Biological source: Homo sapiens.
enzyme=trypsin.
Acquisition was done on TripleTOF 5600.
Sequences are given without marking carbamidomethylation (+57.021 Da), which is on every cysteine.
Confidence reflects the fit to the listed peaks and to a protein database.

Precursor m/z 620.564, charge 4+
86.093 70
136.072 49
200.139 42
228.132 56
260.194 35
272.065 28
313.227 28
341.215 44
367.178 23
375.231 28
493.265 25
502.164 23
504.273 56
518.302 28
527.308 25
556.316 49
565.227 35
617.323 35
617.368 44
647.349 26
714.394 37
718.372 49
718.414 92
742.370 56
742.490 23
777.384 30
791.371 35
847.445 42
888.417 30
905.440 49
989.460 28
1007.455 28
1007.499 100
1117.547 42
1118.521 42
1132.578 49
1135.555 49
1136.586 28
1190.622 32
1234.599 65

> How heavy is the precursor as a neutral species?
2478.227 Da, i.e. (m/z − 1.00728) × 4.

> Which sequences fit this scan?
AGVLSQADYLNLVQCETLEDLK (0.90)

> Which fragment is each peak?
- 1234.60: y10
- 228.13: b3
- 504.27: y4
- 742.37: b8
- 556.32: b6
- 905.44: b9
- 1132.58: b11
- 341.22: b4
- 847.45: y7
- 200.14: a3
- 1117.55: y19-H2O++
- 1118.52: y9-NH3
- 260.19: y2
- 888.42: b9-NH3
- 989.46: y8-H2O
- 375.23: y3
- 1007.46: y8